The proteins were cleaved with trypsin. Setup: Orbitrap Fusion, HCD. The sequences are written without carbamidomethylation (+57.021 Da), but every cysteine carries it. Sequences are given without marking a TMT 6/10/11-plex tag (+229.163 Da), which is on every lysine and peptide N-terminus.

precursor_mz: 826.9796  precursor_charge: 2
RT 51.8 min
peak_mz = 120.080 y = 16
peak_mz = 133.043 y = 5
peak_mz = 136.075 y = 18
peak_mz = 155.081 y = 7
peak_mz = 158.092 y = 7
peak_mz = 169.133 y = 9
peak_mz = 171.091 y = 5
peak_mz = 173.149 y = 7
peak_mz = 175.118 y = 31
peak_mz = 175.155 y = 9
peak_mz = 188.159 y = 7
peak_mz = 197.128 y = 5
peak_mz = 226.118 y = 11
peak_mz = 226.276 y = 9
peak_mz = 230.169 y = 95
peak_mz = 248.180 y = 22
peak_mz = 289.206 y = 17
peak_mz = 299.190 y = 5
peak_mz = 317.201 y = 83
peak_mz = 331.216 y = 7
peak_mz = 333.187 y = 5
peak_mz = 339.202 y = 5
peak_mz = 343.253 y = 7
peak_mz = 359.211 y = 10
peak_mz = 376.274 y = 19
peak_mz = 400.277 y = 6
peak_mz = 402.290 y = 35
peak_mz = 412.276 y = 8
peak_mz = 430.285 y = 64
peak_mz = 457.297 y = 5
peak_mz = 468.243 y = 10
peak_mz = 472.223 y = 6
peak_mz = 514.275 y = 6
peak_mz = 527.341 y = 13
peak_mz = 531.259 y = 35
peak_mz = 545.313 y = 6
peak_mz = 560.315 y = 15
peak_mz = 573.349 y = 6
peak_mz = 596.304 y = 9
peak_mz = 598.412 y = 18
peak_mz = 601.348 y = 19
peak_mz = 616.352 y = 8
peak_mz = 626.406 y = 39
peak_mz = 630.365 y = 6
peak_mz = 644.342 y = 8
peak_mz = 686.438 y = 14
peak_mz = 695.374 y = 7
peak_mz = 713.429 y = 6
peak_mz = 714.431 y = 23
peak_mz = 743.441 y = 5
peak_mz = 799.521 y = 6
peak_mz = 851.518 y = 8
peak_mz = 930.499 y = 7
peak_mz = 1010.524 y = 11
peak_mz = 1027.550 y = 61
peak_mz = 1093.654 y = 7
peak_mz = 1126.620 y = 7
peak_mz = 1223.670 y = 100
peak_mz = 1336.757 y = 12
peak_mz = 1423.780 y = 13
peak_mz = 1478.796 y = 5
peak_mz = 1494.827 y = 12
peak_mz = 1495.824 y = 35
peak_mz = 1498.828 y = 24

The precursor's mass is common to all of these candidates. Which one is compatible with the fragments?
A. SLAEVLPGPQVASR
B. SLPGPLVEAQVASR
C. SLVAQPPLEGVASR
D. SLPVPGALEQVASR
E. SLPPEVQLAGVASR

Final answer: D, SLPVPGALEQVASR.

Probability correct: 99%
Marked peaks: internal-PG = 155.08; y(1)-NH3 = 158.09; internal-PV-CO = 169.13; y(1) = 175.12; internal-PV = 197.13; internal-PGA = 226.12; whole tag = 230.17; a(1) = 289.21; b(1) = 317.20; y(3) = 333.19; internal-PGAL = 339.20; a(2) = 402.29; b(2)-H2O = 412.28; b(2) = 430.29; internal-PGALE = 468.24; y(10)++ = 514.28; b(3) = 527.34; y(5) = 560.32; internal-PGALEQ = 596.30; a(4) = 598.41; b(4) = 626.41; b(7) = 851.52; y(9) = 930.50; y(10)-NH3 = 1010.52; y(10) = 1027.55; b(9) = 1093.65; y(11) = 1126.62; y(12) = 1223.67; y(13) = 1336.76